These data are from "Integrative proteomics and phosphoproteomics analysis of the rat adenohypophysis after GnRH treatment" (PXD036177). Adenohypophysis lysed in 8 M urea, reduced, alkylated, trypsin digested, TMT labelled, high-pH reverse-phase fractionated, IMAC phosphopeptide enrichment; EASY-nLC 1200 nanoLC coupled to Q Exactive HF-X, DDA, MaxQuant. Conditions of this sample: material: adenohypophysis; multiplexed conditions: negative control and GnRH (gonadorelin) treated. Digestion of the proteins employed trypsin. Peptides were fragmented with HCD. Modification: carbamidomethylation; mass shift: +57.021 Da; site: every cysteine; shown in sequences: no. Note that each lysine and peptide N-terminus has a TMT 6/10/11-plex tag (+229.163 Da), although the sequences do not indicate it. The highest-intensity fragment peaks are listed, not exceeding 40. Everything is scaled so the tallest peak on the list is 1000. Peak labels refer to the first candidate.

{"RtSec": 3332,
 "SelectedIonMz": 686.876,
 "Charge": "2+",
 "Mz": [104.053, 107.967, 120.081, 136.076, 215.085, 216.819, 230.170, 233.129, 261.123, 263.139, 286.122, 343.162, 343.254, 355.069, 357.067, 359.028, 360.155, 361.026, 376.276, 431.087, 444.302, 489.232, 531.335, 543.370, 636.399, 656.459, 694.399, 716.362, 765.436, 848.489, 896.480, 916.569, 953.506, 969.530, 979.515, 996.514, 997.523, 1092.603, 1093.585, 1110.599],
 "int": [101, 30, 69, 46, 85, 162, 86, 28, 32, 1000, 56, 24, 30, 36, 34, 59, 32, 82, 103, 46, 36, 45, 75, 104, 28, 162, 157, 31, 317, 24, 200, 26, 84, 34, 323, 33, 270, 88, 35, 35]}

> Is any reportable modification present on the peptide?
No, none to report.

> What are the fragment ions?
mz,ion
263.139,y2
343.254,b1
444.302,b2
531.335,b3
694.399,b4
765.436,b5
896.480,b6
997.523,b7
1110.599,b8
979.515,b7-H2O
1092.603,b8-H2O
969.530,a7
104.053,M immonium
120.081,F immonium
136.076,Y immonium
230.170,intact tag

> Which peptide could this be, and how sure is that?
LTSYAMTIPF (99%)